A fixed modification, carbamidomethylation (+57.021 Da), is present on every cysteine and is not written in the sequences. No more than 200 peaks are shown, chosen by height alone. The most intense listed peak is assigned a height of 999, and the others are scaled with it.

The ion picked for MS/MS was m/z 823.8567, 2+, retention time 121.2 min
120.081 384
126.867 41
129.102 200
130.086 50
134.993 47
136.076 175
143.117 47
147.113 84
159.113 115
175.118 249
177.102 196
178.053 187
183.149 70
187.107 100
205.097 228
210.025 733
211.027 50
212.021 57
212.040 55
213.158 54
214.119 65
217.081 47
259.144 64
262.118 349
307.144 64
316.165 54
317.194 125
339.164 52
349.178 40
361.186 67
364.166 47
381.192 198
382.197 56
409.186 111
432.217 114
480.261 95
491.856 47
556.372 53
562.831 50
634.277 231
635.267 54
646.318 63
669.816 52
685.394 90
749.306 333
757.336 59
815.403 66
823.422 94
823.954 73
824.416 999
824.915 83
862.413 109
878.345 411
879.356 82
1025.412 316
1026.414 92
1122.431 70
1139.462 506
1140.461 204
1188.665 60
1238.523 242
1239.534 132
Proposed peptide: GFGFVNFEN(+0.98)SDDAAR - 98%
Modifications: deamidation on N9 | Theoretical neutral mass: 1645.7009 Da | Cleavages seen: 11 of 14 | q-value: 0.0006 | Order not shown by the fragments: G1-F2, S10-D11
Explained peaks: 1139.462 -> y10; 878.345 -> y8; 120.081 -> F immonium; 262.118 -> b3; 749.306 -> y7; 1025.412 -> y9; 175.118 -> y1; 1238.523 -> y11; 634.277 -> y6; 205.097 -> b2; 1140.461 -> y10 isotope; 381.192 -> a4; 177.102 -> a2; 1239.534 -> y11 isotope; 317.194 -> y3; 432.217 -> y4; 409.186 -> b4; 1026.414 -> y9 isotope; 879.356 -> y8 isotope; 1122.431 -> y10-NH3; 361.186 -> int. FVN; 214.119 -> int. VN; 382.197 -> a4 isotope

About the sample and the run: The analysed material came from Arabidopsis thaliana. Recorded for this sample: material: seedlings, GFP immunoprecipitate. enzyme=trypsin. The experiment used Q Exactive Plus as its mass spectrometer.